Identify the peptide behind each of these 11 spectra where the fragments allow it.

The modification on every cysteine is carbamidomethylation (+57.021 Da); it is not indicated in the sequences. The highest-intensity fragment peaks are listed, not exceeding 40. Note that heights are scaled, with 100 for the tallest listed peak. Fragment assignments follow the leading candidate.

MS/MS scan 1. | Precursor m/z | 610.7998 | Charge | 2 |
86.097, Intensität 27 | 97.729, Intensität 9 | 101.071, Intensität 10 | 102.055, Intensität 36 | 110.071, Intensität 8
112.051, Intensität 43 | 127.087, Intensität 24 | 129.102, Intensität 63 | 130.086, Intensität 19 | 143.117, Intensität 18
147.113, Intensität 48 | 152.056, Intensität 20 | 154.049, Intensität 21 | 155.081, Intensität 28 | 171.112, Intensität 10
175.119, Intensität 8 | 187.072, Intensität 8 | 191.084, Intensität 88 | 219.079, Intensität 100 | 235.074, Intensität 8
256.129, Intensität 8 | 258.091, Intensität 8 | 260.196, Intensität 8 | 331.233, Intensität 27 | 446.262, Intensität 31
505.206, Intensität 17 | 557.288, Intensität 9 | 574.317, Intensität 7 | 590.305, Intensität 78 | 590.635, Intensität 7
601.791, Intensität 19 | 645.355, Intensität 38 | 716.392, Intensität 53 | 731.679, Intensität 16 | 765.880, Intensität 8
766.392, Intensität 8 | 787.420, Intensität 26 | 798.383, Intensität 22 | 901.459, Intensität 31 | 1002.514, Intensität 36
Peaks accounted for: 147.113 y1, 260.196 y2, 331.233 y3, 446.262 y4, 574.317 y5, 645.355 y6, 716.392 y7, 1002.514 y10, 219.079 b2, 505.206 b5, 129.102 y1-H2O, 130.086 y1-NH3, 557.288 y5-NH3, 155.081 b2-CH4SO, 256.129 b3-CH4SO, 191.084 a2, 601.791 precursor-H2O²⁺, 187.072 internal N[Deamidated]A, 86.097 imm(L/I), 101.071 imm(Q)
Potential peptides:
1. M[Oxidation]ATNAAAQN[Deamidated]AIK (confidence 0.99)
Precursor error: -1.3 ppm
Cleavages seen: 8 of 11
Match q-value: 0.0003
From protein: Talin-1 (TLN1, Q9Y490)
Protein's organism: Homo sapiens

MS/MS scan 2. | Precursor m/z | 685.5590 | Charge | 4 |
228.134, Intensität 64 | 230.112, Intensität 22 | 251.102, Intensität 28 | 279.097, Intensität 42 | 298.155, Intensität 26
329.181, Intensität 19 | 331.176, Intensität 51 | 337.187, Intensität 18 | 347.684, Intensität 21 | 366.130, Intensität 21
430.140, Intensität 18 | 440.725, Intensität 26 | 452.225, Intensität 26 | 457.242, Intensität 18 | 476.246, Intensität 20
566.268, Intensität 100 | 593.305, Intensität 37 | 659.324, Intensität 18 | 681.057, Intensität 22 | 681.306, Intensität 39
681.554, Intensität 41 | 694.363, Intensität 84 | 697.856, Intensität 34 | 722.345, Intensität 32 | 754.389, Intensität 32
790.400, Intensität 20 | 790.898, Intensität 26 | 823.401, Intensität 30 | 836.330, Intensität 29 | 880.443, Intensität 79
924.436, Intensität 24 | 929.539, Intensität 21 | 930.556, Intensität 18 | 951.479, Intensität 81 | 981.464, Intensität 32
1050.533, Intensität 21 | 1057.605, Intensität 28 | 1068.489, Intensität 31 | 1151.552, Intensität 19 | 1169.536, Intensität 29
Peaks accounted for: 452.225 y3, 566.268 y4, 694.363 y5, 347.684 y5²⁺, 880.443 y6, 440.725 y6²⁺, 951.479 y7, 476.246 y7²⁺, 697.856 y11²⁺, 754.389 y12²⁺, 279.097 b2, 366.130 b3, 251.102 a2, 681.057 precursor-H2O⁴⁺, 681.306 precursor-NH3⁴⁺, 230.112 internal GTA, 681.554 precursor-NH3⁴⁺ M+1
Potential peptides:
1. YDSAPATDGSGTALGWTVAWKNNYR with a calcium ion in place of two protons (+37.947 Da) (unlocalised) (confidence 0.40)
2. something else (confidence 0.60)

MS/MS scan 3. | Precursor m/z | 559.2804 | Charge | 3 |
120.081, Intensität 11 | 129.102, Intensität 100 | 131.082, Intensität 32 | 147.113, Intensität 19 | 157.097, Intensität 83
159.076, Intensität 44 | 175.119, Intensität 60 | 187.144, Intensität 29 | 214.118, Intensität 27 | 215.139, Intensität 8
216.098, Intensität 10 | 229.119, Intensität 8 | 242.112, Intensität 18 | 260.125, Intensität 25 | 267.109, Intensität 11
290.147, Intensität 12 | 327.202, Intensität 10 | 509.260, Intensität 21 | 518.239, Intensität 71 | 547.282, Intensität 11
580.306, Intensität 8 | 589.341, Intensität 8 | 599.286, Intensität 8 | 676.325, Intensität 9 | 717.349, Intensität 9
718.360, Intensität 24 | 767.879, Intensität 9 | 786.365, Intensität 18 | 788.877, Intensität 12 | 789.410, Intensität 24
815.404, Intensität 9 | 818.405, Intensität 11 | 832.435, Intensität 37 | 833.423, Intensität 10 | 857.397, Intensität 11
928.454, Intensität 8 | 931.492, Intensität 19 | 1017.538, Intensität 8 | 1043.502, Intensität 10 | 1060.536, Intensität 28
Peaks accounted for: 175.119 y1, 290.147 y2, 589.341 y4, 832.435 y6, 931.492 y7, 1060.536 y8, 580.306 y9²⁺, 788.877 y14²⁺, 157.097 b2, 214.118 b3, 815.404 y6-NH3, 1043.502 y8-NH3, 129.102 a2, 131.082 internal GT-CO, 159.076 internal GT, 216.098 internal GGT, 229.119 internal VE
Potential peptides:
1. VGGTSDVEVNEK[Carbamyl]KDR (confidence 0.45)
2. VGGTSDVEVNEKK[Carbamyl]DR (confidence 0.45)
Same sequence; the site is what is uncertain.
From protein: 60 kDa heat shock protein, mitochondrial (HSPD1, P10809)
Protein's organism: Homo sapiens

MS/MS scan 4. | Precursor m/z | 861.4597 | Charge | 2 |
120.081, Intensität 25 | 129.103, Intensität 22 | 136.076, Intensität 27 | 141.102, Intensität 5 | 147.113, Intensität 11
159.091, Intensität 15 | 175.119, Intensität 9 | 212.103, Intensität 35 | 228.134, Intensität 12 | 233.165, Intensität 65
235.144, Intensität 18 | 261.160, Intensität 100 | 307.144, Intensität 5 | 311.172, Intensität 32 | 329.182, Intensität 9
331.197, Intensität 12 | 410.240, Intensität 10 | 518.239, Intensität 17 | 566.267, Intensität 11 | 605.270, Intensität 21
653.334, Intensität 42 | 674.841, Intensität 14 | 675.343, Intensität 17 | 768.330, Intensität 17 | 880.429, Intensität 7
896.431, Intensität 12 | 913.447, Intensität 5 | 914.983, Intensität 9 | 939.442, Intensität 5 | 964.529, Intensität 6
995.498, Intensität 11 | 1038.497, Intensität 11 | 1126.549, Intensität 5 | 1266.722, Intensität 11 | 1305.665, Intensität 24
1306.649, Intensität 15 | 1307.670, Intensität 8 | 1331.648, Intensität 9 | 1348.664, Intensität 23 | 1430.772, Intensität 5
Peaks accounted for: 147.113 y1, 307.144 y2, 518.239 y4, 605.270 y5, 768.330 y6, 939.442 y7, 1038.497 y8, 1348.664 y11, 674.841 y11²⁺, 261.160 b2, 129.103 y1-H2O, 1331.648 y11-NH3, 233.165 a2, 212.103 internal PN, 311.172 internal PNV, 410.240 internal PNVV, 120.081 imm(F), 136.076 imm(Y), 675.343 y11²⁺ M+1
Potential peptides:
1. FIIPNVVK[Carbamyl]YSPNCK (confidence 0.75)
2. something else (confidence 0.25)

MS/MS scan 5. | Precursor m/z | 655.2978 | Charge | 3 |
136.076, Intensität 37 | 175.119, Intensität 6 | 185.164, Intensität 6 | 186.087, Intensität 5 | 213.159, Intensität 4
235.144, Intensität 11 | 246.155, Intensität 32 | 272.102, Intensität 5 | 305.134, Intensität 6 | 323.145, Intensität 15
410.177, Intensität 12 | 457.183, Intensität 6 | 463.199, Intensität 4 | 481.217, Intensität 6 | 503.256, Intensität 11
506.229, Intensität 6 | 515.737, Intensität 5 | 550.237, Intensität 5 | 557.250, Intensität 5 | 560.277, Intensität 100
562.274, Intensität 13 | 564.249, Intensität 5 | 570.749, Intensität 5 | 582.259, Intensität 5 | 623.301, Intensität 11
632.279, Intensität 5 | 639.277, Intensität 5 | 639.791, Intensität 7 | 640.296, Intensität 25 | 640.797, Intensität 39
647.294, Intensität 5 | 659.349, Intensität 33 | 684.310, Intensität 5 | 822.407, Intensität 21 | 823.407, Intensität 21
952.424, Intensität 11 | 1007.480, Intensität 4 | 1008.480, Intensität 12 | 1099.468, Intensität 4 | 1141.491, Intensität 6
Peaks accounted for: 175.119 y1, 246.155 y2, 503.256 y5, 560.277 y6, 659.349 y7, 822.407 y8, 1008.480 y10, 186.087 b2, 323.145 b3, 410.177 b4, 481.217 b5, 582.259 b6, 305.134 b3-H2O, 463.199 b5-H2O, 564.249 b6-H2O, 136.076 imm(Y), 823.407 y8 M+1
Potential peptides:
1. NAHSATTWSGQ[Deamidated]YVGGAEAR (confidence 0.40)
2. something else (confidence 0.60)

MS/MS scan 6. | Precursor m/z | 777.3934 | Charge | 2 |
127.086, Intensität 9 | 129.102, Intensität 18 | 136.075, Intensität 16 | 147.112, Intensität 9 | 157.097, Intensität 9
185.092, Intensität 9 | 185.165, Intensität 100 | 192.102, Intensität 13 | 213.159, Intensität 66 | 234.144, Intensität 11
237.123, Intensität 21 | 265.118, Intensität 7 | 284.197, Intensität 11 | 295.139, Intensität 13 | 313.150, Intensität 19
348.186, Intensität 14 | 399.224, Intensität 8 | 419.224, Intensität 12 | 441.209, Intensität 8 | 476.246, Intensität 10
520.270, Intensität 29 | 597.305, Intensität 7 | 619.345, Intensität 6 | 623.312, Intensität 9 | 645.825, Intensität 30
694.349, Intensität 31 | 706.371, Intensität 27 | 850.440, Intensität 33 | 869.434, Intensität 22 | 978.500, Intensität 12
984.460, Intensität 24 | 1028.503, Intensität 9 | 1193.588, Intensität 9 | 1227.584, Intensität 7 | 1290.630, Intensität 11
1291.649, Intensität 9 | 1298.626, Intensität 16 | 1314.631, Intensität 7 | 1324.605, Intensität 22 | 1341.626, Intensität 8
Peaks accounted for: 147.112 y1, 234.144 y2, 348.186 y3, 419.224 y4, 520.270 y5, 619.345 y6, 706.371 y7, 869.434 y8, 984.460 y9, 1341.626 y12, 213.159 b2, 284.197 b3, 399.224 b4, 129.102 y1-H2O, 1324.605 y12-NH3, 185.165 a2, 136.075 imm(Y)
Potential peptides:
1. IVADK[Carbamyl]DYSVTANSK (confidence 0.90)
Precursor error: -0.7 ppm
Cleavages seen: 12 of 13
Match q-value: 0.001
From protein: L-lactate dehydrogenase B chain (LDHB, P07195)
Protein's organism: Homo sapiens

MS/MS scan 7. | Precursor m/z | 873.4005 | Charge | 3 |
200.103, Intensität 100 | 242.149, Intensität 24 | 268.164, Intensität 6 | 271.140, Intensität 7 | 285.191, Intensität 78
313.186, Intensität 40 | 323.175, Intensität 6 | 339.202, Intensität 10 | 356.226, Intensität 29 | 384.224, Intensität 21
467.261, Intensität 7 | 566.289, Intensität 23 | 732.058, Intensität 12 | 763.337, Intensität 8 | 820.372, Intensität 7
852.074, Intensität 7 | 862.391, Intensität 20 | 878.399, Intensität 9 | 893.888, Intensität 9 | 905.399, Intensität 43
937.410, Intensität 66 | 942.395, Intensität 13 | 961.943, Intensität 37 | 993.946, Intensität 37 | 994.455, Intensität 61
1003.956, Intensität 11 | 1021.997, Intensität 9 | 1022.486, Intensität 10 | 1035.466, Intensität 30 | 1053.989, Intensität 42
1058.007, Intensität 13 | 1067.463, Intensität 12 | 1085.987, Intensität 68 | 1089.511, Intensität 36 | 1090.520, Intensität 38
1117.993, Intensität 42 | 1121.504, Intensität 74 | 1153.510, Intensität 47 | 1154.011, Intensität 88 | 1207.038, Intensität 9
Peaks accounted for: 566.289 y4, 893.888 y14²⁺, 937.410 y15²⁺, 993.946 y16²⁺, 1067.463 y17²⁺, 1117.993 y18²⁺, 1153.510 y19²⁺, 200.103 b3, 313.186 b4, 384.224 b5, 1035.466 y17-CH4SO²⁺, 1085.987 y18-CH4SO²⁺, 1121.504 y19-CH4SO²⁺, 467.261 b6-H2O, 285.191 a4, 356.226 a5, 242.149 internal AGL, 994.455 y16²⁺ M+1, 1154.011 y19²⁺ M+1
Potential peptides:
1. AAGLATM[Oxidation]ISTMRPDIDNM[Dioxidation]DEYVR (confidence 0.25)
2. AAGLATM[Oxidation]ISTM[Dioxidation]RPDIDNMDEYVR (confidence 0.10)
3. something else (confidence 0.65)
Same sequence; the site is what is uncertain.

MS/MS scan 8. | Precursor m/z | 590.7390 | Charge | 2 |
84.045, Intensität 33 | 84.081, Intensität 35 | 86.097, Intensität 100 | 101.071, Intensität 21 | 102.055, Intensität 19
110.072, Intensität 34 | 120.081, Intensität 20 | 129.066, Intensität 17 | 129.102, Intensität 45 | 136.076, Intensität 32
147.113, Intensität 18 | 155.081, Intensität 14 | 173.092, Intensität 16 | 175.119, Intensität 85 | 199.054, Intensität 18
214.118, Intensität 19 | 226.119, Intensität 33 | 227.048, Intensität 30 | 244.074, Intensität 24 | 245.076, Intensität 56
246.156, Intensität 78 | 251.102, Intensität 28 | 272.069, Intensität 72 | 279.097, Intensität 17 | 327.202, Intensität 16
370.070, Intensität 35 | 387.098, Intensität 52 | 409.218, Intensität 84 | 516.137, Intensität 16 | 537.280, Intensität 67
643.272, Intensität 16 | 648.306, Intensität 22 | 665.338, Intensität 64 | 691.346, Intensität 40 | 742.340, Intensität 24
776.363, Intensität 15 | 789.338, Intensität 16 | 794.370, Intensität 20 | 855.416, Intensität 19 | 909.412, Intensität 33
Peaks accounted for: 175.119 y1, 246.156 y2, 409.218 y3, 537.280 y4, 665.338 y5, 794.370 y6, 909.412 y7, 272.069 b2, 387.098 b3, 516.137 b4, 648.306 y5-NH3, 776.363 y6-H2O, 370.070 b3-NH3, 244.074 a2, 245.076 internal DE, 84.045 imm(E-H2O), 101.071 imm(Q), 102.055 imm(E), 136.076 imm(Y)
Potential peptides:
1. CQ[Ammonia-loss]DEQQYAR (confidence 0.90)
Precursor error: +1.7 ppm
Cleavages seen: 7 of 8
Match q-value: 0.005
From protein: Fermitin family homolog 3 (FERMT3, Q86UX7)
Protein's organism: Homo sapiens

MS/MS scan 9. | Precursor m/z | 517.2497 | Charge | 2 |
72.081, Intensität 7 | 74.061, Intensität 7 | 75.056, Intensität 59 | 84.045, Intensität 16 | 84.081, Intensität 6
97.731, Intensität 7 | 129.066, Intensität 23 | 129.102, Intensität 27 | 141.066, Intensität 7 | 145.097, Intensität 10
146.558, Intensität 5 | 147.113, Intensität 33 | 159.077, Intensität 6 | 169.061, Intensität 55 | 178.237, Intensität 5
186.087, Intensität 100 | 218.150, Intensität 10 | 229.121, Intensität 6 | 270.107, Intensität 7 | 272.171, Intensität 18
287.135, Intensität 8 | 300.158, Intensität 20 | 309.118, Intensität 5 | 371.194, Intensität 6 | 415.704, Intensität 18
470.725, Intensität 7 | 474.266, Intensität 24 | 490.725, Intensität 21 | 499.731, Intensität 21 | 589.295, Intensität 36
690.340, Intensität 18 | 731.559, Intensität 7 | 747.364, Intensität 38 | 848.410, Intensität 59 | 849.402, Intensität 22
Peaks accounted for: 147.113 y1, 474.266 y5, 589.295 y6, 690.340 y7, 747.364 y8, 848.410 y9, 186.087 b2, 287.135 b3, 129.102 y1-H2O, 229.121 y5-NH3²⁺, 415.704 y9-H2O²⁺, 169.061 b2-NH3, 270.107 b3-NH3, 141.066 internal TG-H2O, 159.077 internal TG, 72.081 imm(V), 74.061 imm(T), 84.045 imm(Q-NH3), 84.081 imm(K-NH3)
Potential peptides:
1. GQTGTN[Deamidated]GGNVK (confidence 0.99)
Precursor error: +1.2 ppm
Cleavages seen: 6 of 10
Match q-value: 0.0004
From protein: Glucocorticoid receptor (NR3C1, P04150)
Protein's organism: Homo sapiens

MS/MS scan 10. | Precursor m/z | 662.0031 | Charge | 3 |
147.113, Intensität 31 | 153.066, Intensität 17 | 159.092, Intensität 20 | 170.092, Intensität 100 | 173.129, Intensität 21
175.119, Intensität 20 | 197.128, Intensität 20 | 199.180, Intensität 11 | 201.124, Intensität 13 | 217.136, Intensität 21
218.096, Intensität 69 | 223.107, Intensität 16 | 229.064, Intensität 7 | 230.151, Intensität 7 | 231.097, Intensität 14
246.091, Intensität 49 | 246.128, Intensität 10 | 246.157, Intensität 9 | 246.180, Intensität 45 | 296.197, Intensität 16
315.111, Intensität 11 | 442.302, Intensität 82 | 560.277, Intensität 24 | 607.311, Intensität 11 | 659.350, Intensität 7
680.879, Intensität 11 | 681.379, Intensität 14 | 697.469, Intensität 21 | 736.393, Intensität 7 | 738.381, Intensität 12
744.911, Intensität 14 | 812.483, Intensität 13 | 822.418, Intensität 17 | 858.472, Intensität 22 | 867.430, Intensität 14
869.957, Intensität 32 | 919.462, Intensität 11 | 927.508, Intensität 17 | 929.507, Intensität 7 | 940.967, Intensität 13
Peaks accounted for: 147.113 y1, 246.180 y2, 173.129 y3²⁺, 442.302 y4, 697.469 y7, 812.483 y8, 927.508 y9, 680.879 y13²⁺, 744.911 y14²⁺, 869.957 y16²⁺, 246.091 b2, 736.393 y14-NH3²⁺, 229.064 b2-NH3, 315.111 b3-H2O, 218.096 a2, 197.128 internal VP, 230.151 internal TK, 296.197 internal VVP, 681.379 y13²⁺ M+1
Potential peptides:
1. NMSYQGFTKDN[Deamidated]GVVPVVK (confidence 0.90)
Precursor error: +5.2 ppm
Cleavages seen: 10 of 17
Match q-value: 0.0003
From protein: Leucine--tRNA ligase, cytoplasmic (LARS1, Q9P2J5)
Protein's organism: Homo sapiens

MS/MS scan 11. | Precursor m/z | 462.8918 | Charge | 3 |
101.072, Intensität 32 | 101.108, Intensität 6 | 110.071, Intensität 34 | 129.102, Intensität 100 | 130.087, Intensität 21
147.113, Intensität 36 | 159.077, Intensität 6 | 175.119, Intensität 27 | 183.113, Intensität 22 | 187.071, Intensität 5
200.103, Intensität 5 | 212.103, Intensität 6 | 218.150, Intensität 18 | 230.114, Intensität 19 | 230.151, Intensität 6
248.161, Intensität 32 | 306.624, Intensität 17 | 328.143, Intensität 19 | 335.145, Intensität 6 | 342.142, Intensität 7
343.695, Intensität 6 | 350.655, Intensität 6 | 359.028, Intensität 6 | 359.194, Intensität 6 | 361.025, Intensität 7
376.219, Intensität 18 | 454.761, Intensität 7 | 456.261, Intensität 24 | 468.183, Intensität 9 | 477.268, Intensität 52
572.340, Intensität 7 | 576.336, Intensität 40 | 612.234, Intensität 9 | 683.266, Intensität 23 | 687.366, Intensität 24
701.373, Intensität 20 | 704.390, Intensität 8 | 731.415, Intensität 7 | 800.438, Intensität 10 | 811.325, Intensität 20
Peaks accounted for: 147.113 y1, 248.161 y2, 376.219 y3, 477.268 y4, 576.336 y5, 704.390 y6, 612.234 b6, 306.624 b6²⁺, 683.266 b7, 342.142 b7²⁺, 811.325 b8, 129.102 y1-H2O, 130.087 y1-NH3, 230.151 y2-H2O, 359.194 y3-NH3, 687.366 y6-NH3, 343.695 y6-H2O²⁺, 335.145 b3-H2O, 159.077 internal N[Deamidated]A-CO, 187.071 internal N[Deamidated]A, 200.103 internal AQ, 212.103 internal TQ-H2O, 230.114 internal TQ, 101.072 imm(Q), 101.108 imm(K), 110.071 imm(H)
Potential peptides:
1. SQHSGN[Deamidated]AQVTQTK (confidence 0.85)
2. SQ[Deamidated]HSGNAQVTQTK (confidence 0.10)
Same sequence; the site is what is uncertain.
Precursor error: +0.0 ppm
Cleavages seen: 7 of 12
From protein: ATP-dependent RNA helicase DDX1 (DDX1, Q92499)
Protein's organism: Homo sapiens

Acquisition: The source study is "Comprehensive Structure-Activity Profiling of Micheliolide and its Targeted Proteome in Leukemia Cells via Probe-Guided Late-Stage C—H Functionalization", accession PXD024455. The analysed material came from Homo sapiens. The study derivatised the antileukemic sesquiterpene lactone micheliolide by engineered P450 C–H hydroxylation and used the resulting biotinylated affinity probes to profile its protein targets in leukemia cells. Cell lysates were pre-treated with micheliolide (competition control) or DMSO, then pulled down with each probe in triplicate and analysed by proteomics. M9-ENL1 lysate, pre-incubated with micheliolide or DMSO, labelled with biotinylated micheliolide probes, neutravidin pull-down, short SDS-PAGE in-gel trypsin digest, C18 desalting; nanoLC C18 60 min gradient, Q Exactive Plus DDA top10. Enzyme used for proteolysis: trypsin. Instrument used: Q Exactive Plus. Fragmentation used: HCD.